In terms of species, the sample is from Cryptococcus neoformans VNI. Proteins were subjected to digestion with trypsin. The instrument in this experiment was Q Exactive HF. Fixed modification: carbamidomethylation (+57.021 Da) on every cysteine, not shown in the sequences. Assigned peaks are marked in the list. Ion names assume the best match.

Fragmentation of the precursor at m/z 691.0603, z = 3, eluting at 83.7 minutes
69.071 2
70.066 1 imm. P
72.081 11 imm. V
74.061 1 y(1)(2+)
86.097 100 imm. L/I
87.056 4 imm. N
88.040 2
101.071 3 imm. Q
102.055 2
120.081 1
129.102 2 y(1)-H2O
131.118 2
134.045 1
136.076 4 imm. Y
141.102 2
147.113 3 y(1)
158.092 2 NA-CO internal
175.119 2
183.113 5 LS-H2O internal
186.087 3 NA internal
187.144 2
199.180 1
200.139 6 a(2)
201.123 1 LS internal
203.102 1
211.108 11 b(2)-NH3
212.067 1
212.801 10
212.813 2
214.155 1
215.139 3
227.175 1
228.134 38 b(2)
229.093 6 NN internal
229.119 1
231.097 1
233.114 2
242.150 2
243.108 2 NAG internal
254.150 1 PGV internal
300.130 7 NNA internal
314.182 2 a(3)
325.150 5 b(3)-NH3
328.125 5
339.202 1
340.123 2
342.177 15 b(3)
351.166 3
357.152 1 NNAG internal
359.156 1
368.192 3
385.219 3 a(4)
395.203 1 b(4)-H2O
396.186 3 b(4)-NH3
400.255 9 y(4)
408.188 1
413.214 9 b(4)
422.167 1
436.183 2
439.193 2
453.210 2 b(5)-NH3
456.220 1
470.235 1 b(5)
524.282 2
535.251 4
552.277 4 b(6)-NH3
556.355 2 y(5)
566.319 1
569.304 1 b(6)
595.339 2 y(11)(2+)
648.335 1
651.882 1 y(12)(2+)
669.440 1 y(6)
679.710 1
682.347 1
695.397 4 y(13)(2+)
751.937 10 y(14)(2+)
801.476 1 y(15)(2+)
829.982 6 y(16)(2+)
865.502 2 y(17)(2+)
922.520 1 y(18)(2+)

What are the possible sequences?
INNAGVLSLGYTQALRPGVK
Estimated probability: 99%
Alternative assignments: none in contention

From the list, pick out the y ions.
y1, y4, y5, y6, y11, y12, y13, y14, y15, y16, y17 and y18.

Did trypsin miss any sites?
Missed sites: 0.